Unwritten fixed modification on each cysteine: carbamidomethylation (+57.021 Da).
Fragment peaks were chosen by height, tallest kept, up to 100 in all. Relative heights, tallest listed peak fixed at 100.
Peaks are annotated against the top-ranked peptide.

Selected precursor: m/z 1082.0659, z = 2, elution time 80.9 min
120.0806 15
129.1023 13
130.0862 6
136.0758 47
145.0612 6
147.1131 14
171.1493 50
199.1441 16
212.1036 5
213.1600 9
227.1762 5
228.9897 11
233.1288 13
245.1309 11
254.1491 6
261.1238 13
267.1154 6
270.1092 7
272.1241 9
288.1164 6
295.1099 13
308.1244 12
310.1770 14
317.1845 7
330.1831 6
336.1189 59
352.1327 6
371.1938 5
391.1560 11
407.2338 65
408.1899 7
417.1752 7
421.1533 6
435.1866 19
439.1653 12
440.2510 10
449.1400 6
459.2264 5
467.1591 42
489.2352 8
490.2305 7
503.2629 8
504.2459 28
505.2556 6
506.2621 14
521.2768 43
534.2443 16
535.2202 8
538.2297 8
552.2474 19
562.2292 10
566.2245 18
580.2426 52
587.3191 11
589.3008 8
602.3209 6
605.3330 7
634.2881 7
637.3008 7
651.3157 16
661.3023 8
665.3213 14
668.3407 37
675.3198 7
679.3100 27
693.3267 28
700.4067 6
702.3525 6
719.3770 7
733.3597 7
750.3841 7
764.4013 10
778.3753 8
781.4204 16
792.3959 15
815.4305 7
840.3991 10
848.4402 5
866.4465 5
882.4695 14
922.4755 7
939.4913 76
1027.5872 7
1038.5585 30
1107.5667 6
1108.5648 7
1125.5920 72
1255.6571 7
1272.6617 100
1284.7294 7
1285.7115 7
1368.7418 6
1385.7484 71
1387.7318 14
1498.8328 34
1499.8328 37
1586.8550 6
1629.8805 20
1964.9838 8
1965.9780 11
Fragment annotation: imm. F 120.0806, y1-H2O+ 129.1023, y1-NH3+ 130.0862, imm. Y 136.0758, y1+ 147.1131, a2+ 171.1493, b2+ 199.1441, internal-NP 212.1036, internal-LL 227.1762, internal-PY-CO 233.1288, internal-ML 245.1309, internal-PY 261.1238, internal-YM-CO 267.1154, internal-VN(deam)G 272.1241, internal-YM 295.1099, y2+ 310.1770, internal-N(deam)GY 336.1189, internal-GYM 352.1327, b4+ 371.1938, y3+ 407.2338, internal-VN(deam)GY 435.1866, internal-N(deam)GYM 467.1591, y4-H2O+ 503.2629, y4-NH3+ 504.2459, y4+ 521.2768, y5-NH3+ 651.3157, y5+ 668.3407, a7+ 750.3841, y6-NH3+ 764.4013, b7+ 778.3753, y6+ 781.4204, y14++ 815.4305, y7+ 882.4695, y8-NH3+ 922.4755, y8+ 939.4913, y9+ 1038.5585, b10-H2O+ 1107.5667, y10-NH3+ 1108.5648, y10+ 1125.5920, y11-NH3+ 1255.6571, y11+ 1272.6617, y12-NH3+ 1368.7418, y12+ 1385.7484, y13+ 1498.8328, y13+ isotope 1499.8328, y14+ 1629.8805, y17+ 1964.9838, y17+ isotope 1965.9780
Candidate: VVN(deam)GYMLLFSVGTLFNPYK, confident
Modifications: deamidation on N3
Formula: C104H155N21O27S
Precursor mass error: +2.3 ppm
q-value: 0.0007
Measured neutral mass: 2162.117 Da

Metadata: Conditions of this sample: organism: Metallosphaera javensis; material: whole cells; treatment: none (host monoculture). Digestion of the proteins employed trypsin. The measurements used Orbitrap Exploris 480 as the mass spectrometer and HCD for fragmentation.